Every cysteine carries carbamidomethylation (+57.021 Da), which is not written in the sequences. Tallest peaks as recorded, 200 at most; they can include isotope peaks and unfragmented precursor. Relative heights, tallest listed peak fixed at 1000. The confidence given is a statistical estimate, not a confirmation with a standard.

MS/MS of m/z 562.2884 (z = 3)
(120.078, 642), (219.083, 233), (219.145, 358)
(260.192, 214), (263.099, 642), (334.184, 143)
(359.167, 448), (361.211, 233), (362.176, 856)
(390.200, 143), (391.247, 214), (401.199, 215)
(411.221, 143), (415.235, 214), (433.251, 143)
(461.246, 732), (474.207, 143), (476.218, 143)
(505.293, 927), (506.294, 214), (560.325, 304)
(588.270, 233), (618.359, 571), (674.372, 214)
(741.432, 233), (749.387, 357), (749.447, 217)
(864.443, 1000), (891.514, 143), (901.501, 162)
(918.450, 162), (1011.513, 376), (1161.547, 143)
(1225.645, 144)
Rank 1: VFDVVNFDMINMLK 0.90
Formula: C77H121N17O21S2
Monoisotopic mass: 1683.8364 Da
Share of listed intensity explained: 35%
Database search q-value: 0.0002
Species: Homo sapiens
Neutral mass: 1683.843 Da
Assignments: y7+ = 864.443, b3+ = 362.176, b4+ = 461.246, y8+ = 1011.513, y3+ = 391.247, b8-H2O+ = 918.450, a3+ = 334.184, a4+ = 433.251, int(DMIN) = 474.207, int(VNFD) = 476.218

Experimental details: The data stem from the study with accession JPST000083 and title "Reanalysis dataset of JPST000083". The sample analysed here came from Homo sapiens. The sample: strain: 414C2 induced pluripotent stem cell line; material: cells. Proteolytic enzyme: trypsin. Analysis was carried out on TripleTOF 5600.